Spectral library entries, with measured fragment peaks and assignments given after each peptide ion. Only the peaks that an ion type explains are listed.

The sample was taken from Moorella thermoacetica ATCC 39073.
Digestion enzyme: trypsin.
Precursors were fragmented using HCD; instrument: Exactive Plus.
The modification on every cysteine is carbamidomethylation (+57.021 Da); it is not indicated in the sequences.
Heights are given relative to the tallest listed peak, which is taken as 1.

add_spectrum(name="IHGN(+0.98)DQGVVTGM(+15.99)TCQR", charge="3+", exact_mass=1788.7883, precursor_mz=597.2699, peakList=[(159.077, 0.06, "int TG"), (173.128, 0.11, "int VT-CO"), (175.119, 0.42, "y1+"), (201.123, 0.14, "int VT"), (251.150, 0.26, "b2+"), (303.178, 0.12, "y2+"), (308.171, 0.05, "b3+"), (333.647, 0.06, "b6++"), (356.149, 0.06, "y5++"), (362.156, 0.08, "b7++"), (375.655, 0.06, "y6-H2O++"), (403.183, 0.07, "y7-CH4SO++"), (426.178, 0.08, "y7-H2O++"), (435.185, 0.10, "y7++"), (463.206, 0.19, "y3+"), (538.223, 0.10, "b5+"), (547.234, 0.05, "y4-NH3+"), (564.255, 0.34, "y4+"), (647.292, 0.11, "y5-CH4SO+"), (666.282, 0.11, "b6+"), (695.311, 0.07, "a7+"), (704.313, 0.53, "y6-CH4SO+"), (706.280, 0.10, "b7-NH3+"), (711.289, 0.16, "y5+"), (723.304, 1.00, "b7+"), (768.312, 0.53, "y6+"), (794.379, 0.15, "a8+"), (804.365, 0.06, "b8-H2O+"), (805.359, 0.81, "y7-CH4SO+"), (822.373, 0.71, "b8+"), (869.359, 0.66, "y7+"), (904.431, 0.43, "y8-CH4SO+"), (921.442, 0.14, "b9+"), (968.425, 0.32, "y8+")])
Assignment confidence: 0.95

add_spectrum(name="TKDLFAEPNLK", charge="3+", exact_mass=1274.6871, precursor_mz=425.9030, peakList=[(102.055, 0.44, "imm. E"), (120.081, 0.99, "imm. F"), (129.102, 0.35, "y1-H2O+"), (130.086, 0.07, "y1-NH3+"), (147.113, 0.15, "y1+"), (173.092, 0.10, "b3++"), (201.087, 0.12, "int AE"), (201.123, 0.12, "int DL-CO"), (212.103, 0.40, "int PN"), (229.117, 0.07, "int DL"), (230.150, 0.07, "b2+"), (236.150, 0.17, "y4++"), (260.197, 0.18, "y2+"), (325.186, 0.19, "int PNL"), (345.176, 0.11, "b3+"), (357.213, 0.11, "y3-NH3+"), (374.240, 0.12, "y3+"), (376.187, 0.06, "int DLF"), (447.223, 0.25, "int DLFA"), (454.268, 0.06, "y4-NH3+"), (458.259, 0.13, "b4+"), (471.292, 1.00, "y4+"), (582.323, 0.19, "y5-H2O+"), (588.307, 0.04, "b5-NH3+"), (600.331, 0.10, "y5+"), (605.327, 0.10, "b5+"), (653.357, 0.04, "y6-H2O+"), (671.371, 0.24, "y6+"), (676.362, 0.08, "b6+")])
Assignment confidence: 0.99

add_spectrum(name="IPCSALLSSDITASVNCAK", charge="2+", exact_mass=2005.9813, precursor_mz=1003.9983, peakList=[(147.112, 0.10, "y1+"), (183.149, 0.18, "a2+"), (200.139, 0.09, "y2-H2O+"), (201.123, 0.09, "y2-NH3+"), (211.143, 0.12, "b2+"), (218.149, 0.11, "y2+"), (230.095, 0.14, "int PC-CO"), (258.089, 0.26, "int PC"), (319.106, 0.11, "int CSA"), (327.109, 0.05, "int PCS-H2O"), (345.122, 0.23, "int PCS"), (371.175, 0.20, "b3+"), (378.181, 0.16, "y3+"), (416.159, 0.42, "int PCSA"), (458.204, 0.10, "b4+"), (475.197, 0.11, "y4-NH3+"), (492.222, 0.44, "y4+"), (501.248, 0.28, "a5+"), (511.235, 0.17, "b5-H2O+"), (529.243, 0.75, "b5+"), (591.288, 0.18, "y5+"), (614.332, 0.35, "a6+"), (624.316, 0.10, "b6-H2O+"), (642.327, 0.64, "b6+"), (678.321, 0.32, "y6+"), (749.360, 0.23, "y7+"), (755.409, 0.19, "b7+"), (850.406, 0.36, "y8+"), (947.461, 0.27, "y18++"), (963.500, 0.20, "y9+"), (994.985, 0.17, "precursor-H2O++"), (1044.501, 0.13, "b10+"), (1078.512, 0.19, "y10+"), (1165.549, 0.32, "y11+"), (1234.584, 0.10, "y12-H2O+"), (1252.583, 1.00, "y12+"), (1348.630, 0.13, "y13-NH3+"), (1365.666, 0.57, "y13+"), (1478.747, 0.27, "y14+"), (1549.781, 0.14, "y15+"), (1636.824, 0.18, "y16+"), (1796.850, 0.14, "y17+")])
Assignment confidence: 0.99